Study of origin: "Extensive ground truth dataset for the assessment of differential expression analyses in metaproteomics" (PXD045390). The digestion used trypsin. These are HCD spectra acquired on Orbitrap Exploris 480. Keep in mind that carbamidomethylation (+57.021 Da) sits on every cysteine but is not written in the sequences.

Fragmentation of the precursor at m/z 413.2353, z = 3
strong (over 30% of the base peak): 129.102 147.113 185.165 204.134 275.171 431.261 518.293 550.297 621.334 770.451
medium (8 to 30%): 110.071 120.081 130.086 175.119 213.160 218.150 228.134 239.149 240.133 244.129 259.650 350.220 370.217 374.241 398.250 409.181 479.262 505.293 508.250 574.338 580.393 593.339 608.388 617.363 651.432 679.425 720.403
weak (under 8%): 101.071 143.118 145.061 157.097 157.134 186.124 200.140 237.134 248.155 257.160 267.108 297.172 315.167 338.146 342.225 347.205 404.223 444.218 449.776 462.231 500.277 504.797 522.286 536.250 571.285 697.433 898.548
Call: IVHEAAVSGVAGK
Match confidence: likely, 65%
Other candidates: LVHEAAVSGVAGK (unlikely, 30%)
Identified fragments (best match):
mz,ion
518.293,y6
621.334,b6
129.102,y1-H2O
275.171,y3
431.261,y5
147.113,y1
204.134,y2
550.297,b5
185.165,a2
130.086,y1-NH3
110.071,immonium H
374.241,y4
244.129,internal VSG
240.133,b4(2+)
720.403,b7
479.262,b4
409.181,internal HEAA
350.220,b3
617.363,y7
593.339,a6
213.160,b2
228.134,internal GVA
259.650,y6(2+)
145.061,internal SG
186.124,y2-H2O
267.108,internal HE
404.223,b8(2+)
157.097,internal GV
237.134,internal VH
257.160,y3-H2O
315.167,internal AVSG
338.146,internal HEA